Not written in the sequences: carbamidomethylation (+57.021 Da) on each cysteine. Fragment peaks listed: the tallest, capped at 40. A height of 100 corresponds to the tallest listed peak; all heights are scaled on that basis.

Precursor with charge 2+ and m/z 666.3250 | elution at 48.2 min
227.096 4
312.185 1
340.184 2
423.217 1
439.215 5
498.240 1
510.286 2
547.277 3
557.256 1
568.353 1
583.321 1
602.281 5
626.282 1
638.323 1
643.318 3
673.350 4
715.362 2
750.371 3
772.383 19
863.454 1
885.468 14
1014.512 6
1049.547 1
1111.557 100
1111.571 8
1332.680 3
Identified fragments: 439.22 [y3]; 602.28 [y4]; 715.36 [y5]; 772.38 [y6]; 885.47 [y7]; 1014.51 [y8]; 1111.57 [y9]; 547.28 [y9-H2O^2+]; 340.18 [internal PEI]; 673.35 [internal PEIGLY]
Top hit: GYPEIGLYYEK
Certainty: 99%
Mods: none
Chemical formula: C64H90N12O19
Calculated monoisotopic mass: 1330.6445 Da
Matched intensity: 35%
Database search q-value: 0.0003
Observed mass: 1330.635 Da
Cleavage: one end was not made by the enzyme

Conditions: The proteins underwent trypsin digestion.